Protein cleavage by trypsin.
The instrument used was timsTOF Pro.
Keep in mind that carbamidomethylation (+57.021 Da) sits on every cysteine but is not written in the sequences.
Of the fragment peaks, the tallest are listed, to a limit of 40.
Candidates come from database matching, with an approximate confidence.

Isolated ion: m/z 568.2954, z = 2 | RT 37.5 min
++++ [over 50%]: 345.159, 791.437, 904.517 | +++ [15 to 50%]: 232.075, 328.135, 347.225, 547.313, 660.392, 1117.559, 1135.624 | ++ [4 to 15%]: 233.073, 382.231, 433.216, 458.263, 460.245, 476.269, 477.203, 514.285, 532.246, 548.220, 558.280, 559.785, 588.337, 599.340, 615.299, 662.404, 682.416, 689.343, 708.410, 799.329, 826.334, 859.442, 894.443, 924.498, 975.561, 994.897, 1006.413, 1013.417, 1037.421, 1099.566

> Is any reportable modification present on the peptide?
No, nothing to report.

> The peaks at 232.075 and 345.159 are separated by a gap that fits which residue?
A gap of 113.084 fits leucine or isoleucine (L/I), residue mass 113.084.

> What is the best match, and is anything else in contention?
CALMIAESLK (0.99)

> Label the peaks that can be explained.
232.075 (b2), 345.159 (b3), 347.225 (y3), 458.263 (y4-H2O), 476.269 (y4), 547.313 (y5), 559.785 (precursor-NH3 2+), 660.392 (y6), 791.437 (y7), 904.517 (y8), 975.561 (y9)

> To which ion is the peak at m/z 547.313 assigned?
m/z 547.313 represents y5, namely the last 5 residues (AESLK), charge 1+.

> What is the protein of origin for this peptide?
FAD-binding protein (BKM63_02790, A0A1J7CU32), residues 510 to 519; it is shared, with other genes numbering 1.